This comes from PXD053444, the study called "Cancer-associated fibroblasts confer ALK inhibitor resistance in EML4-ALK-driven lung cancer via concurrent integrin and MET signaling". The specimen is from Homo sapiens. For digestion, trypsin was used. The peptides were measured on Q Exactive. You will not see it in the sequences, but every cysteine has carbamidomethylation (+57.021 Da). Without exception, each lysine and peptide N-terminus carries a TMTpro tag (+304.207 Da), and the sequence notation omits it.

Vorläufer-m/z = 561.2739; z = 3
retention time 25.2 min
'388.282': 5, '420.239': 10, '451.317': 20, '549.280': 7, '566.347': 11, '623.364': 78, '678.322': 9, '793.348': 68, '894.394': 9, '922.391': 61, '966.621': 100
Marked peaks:
451.317 y1
566.347 y2
623.364 y3
420.239 b1
549.280 b2
678.322 b3
793.348 b4
922.391 b5
894.394 a5
What it could be:
#1 DEEDEHGDK (prob. 99%)
Molecular formula: C57[13C]14H110N14[15N]4O28 | Intensity explained: 72% | Backbone bonds with an ion: 8 of 8 | Protein match: Probable ATP-dependent RNA helicase DDX23 (DDX23, Q9BUQ8) | Protein positions: 127-135 | Species: Homo sapiens | Order not shown by the fragments: none